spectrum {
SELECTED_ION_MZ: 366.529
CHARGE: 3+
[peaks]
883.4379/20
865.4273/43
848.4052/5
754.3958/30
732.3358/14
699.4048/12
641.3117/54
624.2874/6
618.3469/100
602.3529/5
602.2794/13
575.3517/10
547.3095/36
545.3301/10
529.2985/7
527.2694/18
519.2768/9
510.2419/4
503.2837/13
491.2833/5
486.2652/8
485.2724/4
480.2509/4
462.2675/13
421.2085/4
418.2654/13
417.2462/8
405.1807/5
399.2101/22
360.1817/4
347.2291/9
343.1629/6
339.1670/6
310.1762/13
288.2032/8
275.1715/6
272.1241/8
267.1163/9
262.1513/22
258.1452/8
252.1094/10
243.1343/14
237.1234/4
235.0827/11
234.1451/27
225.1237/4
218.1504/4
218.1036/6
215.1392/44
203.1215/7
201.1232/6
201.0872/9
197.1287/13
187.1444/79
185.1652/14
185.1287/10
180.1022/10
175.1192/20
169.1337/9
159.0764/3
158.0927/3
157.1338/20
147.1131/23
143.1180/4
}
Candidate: TLELNQHSR (99%)
Molecular formula: C45H76N16O16 | Calculated monoisotopic mass: 1096.5625 Da | Matched intensity: 40% | Bonds covered: 7 of 8 | Species: Mus musculus | Order not shown by the fragments: T1-L2
Explained peaks: 187.14: a2+, 641.31: y5+, 215.14: b2+, 865.43: y7-H2O+, 754.40: y6+, 262.15: y2+, 399.21: y3+, 175.12: y1+, 883.44: y7+, 527.27: y4+, 197.13: b2-H2O+, 624.29: y5-NH3+, 510.24: y4-NH3+, 158.09: y1-NH3+

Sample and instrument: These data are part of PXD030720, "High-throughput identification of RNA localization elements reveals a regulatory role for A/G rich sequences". Source organism: Mus musculus. Sample details: material: RNA pull-down eluate from differentiated neuronal cell lysate; extract: desthiobiotinylated RNA affinity purification. Cleaved with trypsin. Instrument | Q Exactive HF. Fragment peaks have been charge-reduced to 1+ wherever their charge could be determined.